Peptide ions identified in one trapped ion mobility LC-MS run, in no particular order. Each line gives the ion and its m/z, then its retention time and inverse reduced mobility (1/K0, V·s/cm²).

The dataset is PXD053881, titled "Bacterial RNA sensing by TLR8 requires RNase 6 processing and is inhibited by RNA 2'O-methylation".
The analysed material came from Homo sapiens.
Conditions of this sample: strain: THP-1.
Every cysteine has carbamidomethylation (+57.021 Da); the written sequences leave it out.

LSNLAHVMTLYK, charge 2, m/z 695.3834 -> 1/K0 1.011, RT 54.0 min
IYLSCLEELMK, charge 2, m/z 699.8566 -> 1/K0 1.036, RT 83.5 min
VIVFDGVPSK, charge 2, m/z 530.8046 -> 1/K0 0.852, RT 47.8 min
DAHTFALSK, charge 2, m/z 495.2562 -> 1/K0 0.838, RT 17.0 min
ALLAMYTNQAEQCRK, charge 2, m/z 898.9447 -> 1/K0 1.141, RT 37.8 min
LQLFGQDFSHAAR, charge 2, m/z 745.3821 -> 1/K0 1.043, RT 58.3 min
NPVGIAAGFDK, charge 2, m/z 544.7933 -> 1/K0 0.857, RT 41.2 min
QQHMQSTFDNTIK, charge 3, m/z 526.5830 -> 1/K0 0.836, RT 19.8 min
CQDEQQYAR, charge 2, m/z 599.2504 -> 1/K0 0.917, RT 6.9 min
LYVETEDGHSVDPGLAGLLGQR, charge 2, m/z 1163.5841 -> 1/K0 1.276, RT 73.4 min
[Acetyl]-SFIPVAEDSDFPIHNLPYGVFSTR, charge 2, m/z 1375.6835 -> 1/K0 1.477, RT 91.9 min
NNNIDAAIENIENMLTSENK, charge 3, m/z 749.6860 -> 1/K0 0.881, RT 92.5 min
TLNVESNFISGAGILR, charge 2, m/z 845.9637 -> 1/K0 1.086, RT 78.2 min
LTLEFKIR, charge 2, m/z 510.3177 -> 1/K0 0.859, RT 58.2 min
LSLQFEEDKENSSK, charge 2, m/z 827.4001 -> 1/K0 1.078, RT 32.7 min
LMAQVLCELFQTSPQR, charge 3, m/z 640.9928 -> 1/K0 0.872, RT 87.7 min
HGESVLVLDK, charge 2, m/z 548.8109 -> 1/K0 0.874, RT 23.9 min
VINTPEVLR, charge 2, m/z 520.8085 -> 1/K0 0.859, RT 37.9 min
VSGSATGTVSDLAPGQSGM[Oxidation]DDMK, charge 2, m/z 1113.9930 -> 1/K0 1.211, RT 39.7 min
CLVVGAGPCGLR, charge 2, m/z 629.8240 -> 1/K0 0.926, RT 43.4 min
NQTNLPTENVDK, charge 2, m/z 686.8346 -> 1/K0 0.935, RT 19.0 min
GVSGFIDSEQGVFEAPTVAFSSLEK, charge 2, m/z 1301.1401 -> 1/K0 1.331, RT 88.1 min
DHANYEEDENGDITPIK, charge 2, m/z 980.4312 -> 1/K0 1.106, RT 32.2 min
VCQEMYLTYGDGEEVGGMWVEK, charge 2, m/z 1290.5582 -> 1/K0 1.312, RT 76.8 min
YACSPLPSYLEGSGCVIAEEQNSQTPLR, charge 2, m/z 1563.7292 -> 1/K0 1.469, RT 77.8 min
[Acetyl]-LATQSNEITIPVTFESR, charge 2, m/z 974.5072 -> 1/K0 1.130, RT 78.0 min
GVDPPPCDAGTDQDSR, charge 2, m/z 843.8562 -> 1/K0 1.007, RT 14.0 min
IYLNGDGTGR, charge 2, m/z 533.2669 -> 1/K0 0.852, RT 17.9 min
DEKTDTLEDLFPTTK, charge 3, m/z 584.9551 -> 1/K0 0.806, RT 69.3 min
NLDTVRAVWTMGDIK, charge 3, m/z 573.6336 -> 1/K0 0.810, RT 45.6 min
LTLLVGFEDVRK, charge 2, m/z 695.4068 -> 1/K0 0.995, RT 74.3 min
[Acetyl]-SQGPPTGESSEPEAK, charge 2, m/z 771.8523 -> 1/K0 1.005, RT 17.5 min
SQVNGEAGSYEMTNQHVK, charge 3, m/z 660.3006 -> 1/K0 0.922, RT 18.1 min
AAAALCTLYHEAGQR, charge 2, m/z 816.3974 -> 1/K0 1.080, RT 42.5 min
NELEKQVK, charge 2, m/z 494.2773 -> 1/K0 0.821, RT 24.2 min